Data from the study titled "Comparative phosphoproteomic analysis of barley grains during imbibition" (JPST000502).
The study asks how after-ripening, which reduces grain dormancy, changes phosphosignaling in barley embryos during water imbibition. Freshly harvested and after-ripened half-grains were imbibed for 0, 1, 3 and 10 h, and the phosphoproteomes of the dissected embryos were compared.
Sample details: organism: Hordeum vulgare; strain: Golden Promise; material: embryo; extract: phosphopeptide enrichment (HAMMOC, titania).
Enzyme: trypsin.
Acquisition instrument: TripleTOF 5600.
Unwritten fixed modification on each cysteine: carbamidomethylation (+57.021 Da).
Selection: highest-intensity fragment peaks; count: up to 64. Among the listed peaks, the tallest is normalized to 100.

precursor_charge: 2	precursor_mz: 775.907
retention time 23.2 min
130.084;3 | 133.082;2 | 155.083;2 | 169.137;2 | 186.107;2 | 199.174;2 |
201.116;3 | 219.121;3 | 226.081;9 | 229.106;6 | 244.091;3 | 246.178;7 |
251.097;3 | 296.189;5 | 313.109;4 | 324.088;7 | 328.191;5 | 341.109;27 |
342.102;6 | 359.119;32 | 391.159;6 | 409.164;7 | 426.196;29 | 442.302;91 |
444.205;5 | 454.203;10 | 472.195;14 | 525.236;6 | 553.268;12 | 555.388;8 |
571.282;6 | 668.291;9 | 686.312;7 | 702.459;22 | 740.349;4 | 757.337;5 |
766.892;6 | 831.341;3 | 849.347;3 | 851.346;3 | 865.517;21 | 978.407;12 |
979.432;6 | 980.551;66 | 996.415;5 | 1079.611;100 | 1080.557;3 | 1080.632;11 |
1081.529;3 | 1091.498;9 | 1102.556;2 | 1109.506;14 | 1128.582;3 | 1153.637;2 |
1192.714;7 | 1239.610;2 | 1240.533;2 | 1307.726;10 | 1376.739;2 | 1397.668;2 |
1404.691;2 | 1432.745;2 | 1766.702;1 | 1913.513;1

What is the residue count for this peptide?
13 amino acid residues.

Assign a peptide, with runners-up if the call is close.
1) ENDIVDYFIPVVK | confident, 99%

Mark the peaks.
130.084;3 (y1-17) | 133.082;2 (none) | 155.083;2 (none) | 169.137;2 (none) | 186.107;2 (none) | 199.174;2 (none) |
201.116;3 (none) | 219.121;3 (none) | 226.081;9 (b2-18) | 229.106;6 (none) | 244.091;3 (b2) | 246.178;7 (y2) |
251.097;3 (none) | 296.189;5 (none) | 313.109;4 (none) | 324.088;7 (none) | 328.191;5 (none) | 341.109;27 (b3-18) |
342.102;6 (none) | 359.119;32 (b3) | 391.159;6 (none) | 409.164;7 (none) | 426.196;29 (none) | 442.302;91 (y4) |
444.205;5 (a4) | 454.203;10 (none) | 472.195;14 (b4) | 525.236;6 (int VDYF) | 553.268;12 (b5-18) | 555.388;8 (y5) |
571.282;6 (b5) | 668.291;9 (b6-18) | 686.312;7 (b6) | 702.459;22 (y6) | 740.349;4 (none) | 757.337;5 (none) |
766.892;6 (parent-18^2) | 831.341;3 (b7-18) | 849.347;3 (b7) | 851.346;3 (none) | 865.517;21 (y7) | 978.407;12 (b8-18) |
979.432;6 (none) | 980.551;66 (y8) | 996.415;5 (b8) | 1079.611;100 (y9) | 1080.557;3 (none) | 1080.632;11 (none) |
1081.529;3 (none) | 1091.498;9 (b9-18) | 1102.556;2 (none) | 1109.506;14 (b9) | 1128.582;3 (none) | 1153.637;2 (none) |
1192.714;7 (y10) | 1239.610;2 (none) | 1240.533;2 (none) | 1307.726;10 (y11) | 1376.739;2 (none) | 1397.668;2 (none) |
1404.691;2 (b12) | 1432.745;2 (none) | 1766.702;1 (none) | 1913.513;1 (none)

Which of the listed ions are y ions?
y2, y4, y5, y6, y7, y8, y9, y10 and y11.

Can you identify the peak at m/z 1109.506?
m/z 1109.506 is due to b9, that is, the first 9 residues (ENDIVDYFI), charge 1+.

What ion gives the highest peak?
The annotation at m/z 1079.611 is y9, which stands for the last 9 residues (VDYFIPVVK), charge 1+.